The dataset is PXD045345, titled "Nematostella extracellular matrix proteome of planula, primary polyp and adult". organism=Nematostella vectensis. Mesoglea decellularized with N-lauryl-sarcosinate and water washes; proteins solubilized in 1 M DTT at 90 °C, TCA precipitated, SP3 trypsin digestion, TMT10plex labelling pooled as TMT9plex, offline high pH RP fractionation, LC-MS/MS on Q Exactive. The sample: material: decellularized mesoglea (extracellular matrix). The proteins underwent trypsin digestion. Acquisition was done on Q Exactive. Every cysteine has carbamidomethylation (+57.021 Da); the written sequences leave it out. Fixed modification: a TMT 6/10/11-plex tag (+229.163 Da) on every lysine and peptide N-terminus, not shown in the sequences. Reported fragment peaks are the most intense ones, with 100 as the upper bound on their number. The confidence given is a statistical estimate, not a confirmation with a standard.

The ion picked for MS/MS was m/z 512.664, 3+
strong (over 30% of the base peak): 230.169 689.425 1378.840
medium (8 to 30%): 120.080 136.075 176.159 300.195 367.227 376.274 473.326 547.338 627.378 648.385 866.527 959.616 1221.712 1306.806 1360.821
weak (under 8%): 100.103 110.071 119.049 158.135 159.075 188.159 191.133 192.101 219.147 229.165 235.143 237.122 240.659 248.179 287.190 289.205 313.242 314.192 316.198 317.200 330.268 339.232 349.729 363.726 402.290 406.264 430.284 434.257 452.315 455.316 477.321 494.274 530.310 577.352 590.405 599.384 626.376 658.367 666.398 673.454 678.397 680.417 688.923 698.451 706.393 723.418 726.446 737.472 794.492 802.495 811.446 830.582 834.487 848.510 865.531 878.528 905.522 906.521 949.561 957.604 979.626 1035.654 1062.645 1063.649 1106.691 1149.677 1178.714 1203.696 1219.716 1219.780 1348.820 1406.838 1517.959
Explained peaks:
120.080,immonium F
230.169,tag ion
289.205,a1
317.200,b1
376.274,y1
402.290,a2
430.284,b2
455.316,y2-18
473.326,y2
577.352,b3
678.397,a4
706.393,b4
830.582,y3
959.616,y4
1035.654,a5
1063.649,b5
1106.691,y5
1219.780,y6
Suggested sequence: SLFEKPK - confident, 99%
Calculated monoisotopic mass: 1534.9691 Da
Intensity explained: 29%
Backbone bonds with an ion: 6 of 6
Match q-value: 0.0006
From protein: Class II aldolase/adducin N-terminal domain-containing protein (NEMVEDRAFT_v1g97774, A7RYC2)
Protein positions: 216-222
Neutral mass: 1534.970 Da
Order not fixed by the main ion series: none